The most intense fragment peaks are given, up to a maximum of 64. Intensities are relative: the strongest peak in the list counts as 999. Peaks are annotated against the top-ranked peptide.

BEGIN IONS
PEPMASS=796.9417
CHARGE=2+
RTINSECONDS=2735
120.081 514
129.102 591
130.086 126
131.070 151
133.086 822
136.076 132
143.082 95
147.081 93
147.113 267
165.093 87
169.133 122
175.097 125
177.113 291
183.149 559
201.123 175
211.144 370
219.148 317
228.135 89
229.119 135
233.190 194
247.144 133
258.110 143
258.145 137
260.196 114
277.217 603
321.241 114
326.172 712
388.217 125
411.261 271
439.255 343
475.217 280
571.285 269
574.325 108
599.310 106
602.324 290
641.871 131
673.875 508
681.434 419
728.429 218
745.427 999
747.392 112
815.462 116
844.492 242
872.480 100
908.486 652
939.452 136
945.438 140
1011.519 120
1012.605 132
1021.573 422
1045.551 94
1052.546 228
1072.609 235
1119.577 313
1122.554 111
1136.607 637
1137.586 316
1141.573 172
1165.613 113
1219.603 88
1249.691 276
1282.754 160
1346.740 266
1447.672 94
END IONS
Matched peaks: 147.113 y1 | 260.196 y2 | 745.427 y6 | 908.486 y7 | 1021.573 y8 | 1136.607 y9 | 1249.691 y10 | 1346.740 y11 | 673.875 y11++ | 247.144 b2 | 129.102 y1-H2O | 130.086 y1-NH3 | 681.434 y6-CH4SO | 844.492 y7-CH4SO | 1072.609 y9-CH4SO | 1119.577 y9-NH3 | 641.871 y11-CH4SO++ | 219.148 a2 | 326.172 PLD internal | 439.255 PLDI internal | 120.081 F immonium | 136.076 Y immonium
Possible identities:
  VFPLDIYPM[Oxidation]QLLK | 99%
Modifications: oxidation on M9
Elemental formula: C77H121N15O19S
Share of listed intensity explained: 50%
Bonds covered: 8 of 12
Source protein: Na(+)-translocating NADH-quinone reductase subunit A (nqrA, F0RB65)
Position in protein: 385-397
Species: Cellulophaga lytica

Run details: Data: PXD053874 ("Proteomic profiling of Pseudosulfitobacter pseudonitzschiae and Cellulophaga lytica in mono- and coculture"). Species listed for the study: Cellulophaga lytica and Pseudosulfitobacter pseudonitzschiae. The sample: material: cells from agar colonies; medium: RMAR agar (1.2% agar). The protease used was trypsin. Instrument: Orbitrap Exploris 480, HCD.